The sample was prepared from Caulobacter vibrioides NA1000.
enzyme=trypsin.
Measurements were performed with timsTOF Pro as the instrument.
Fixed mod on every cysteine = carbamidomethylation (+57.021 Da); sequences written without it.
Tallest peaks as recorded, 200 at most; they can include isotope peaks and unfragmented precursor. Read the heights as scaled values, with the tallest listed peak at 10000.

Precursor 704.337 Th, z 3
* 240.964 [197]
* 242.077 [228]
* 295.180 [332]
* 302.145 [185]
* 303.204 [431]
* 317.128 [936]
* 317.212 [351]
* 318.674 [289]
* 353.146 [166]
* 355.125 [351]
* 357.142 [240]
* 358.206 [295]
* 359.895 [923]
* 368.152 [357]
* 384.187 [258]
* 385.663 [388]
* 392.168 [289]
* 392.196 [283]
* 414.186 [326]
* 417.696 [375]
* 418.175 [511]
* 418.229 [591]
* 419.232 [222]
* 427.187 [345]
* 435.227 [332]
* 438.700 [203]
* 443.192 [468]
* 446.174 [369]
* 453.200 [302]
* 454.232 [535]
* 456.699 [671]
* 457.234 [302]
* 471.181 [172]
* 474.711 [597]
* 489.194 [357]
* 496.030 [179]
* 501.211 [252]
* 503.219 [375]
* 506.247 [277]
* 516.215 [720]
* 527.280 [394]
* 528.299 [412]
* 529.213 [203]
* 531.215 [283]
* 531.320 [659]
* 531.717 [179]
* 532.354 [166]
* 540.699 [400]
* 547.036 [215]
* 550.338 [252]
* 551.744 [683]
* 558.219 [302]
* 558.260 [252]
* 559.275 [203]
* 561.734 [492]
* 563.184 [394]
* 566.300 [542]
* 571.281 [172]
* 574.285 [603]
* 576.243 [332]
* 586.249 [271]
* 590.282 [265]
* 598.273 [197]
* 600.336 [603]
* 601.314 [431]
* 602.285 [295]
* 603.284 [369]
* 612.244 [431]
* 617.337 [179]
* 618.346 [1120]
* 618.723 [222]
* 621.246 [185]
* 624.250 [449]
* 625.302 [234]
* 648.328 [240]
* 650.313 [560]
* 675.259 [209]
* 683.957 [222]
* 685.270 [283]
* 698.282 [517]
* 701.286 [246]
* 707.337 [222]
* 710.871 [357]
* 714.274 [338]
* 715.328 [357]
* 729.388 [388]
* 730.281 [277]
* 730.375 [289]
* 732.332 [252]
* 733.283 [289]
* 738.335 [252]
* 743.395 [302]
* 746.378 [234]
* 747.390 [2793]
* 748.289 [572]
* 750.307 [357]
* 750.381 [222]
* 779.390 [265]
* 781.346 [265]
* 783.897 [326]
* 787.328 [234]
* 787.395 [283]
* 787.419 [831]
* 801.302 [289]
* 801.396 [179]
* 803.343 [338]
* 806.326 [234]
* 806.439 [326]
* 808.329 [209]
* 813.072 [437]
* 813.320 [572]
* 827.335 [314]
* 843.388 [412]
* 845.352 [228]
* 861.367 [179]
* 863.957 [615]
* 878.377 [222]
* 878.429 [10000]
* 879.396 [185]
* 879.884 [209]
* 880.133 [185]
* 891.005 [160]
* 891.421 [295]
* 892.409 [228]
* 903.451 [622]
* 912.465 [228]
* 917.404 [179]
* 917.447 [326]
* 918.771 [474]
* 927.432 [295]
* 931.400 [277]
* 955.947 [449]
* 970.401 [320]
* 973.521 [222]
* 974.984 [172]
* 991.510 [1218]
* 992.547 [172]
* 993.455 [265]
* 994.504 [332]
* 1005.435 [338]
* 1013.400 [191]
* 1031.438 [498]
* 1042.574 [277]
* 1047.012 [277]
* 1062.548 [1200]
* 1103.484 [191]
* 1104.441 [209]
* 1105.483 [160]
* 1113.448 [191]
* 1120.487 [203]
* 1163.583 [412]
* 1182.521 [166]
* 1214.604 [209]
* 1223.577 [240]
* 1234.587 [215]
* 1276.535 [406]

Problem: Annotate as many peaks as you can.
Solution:
303.204  y3 +GVK
418.229  y4 +D
531.320  y5 +L
618.346  y6 +S
747.390  y7 +E
878.429  y8 +M
991.510  y9 +I
1062.548  y10 +A
1163.583  y11 +T
317.128  b4
446.174  b5 +E
748.289  b8 +TSN
861.367  b9 +L
1120.487  b12 +STA
600.336  y6-H2O
601.314  y6-NH3
729.388  y7-H2O
730.375  y7-NH3
917.447  y18-H2O++
529.213  b6-H2O
730.281  b8-H2O
1031.438  b11-H2O
1103.484  b12-NH3
418.175  a5
419.232  y4 M+1

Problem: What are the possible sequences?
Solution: GAMGETSNLSTAIMESLDGVK 0.99

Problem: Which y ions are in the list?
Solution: y3, y4, y5, y6, y7, y8, y9, y10 and y11.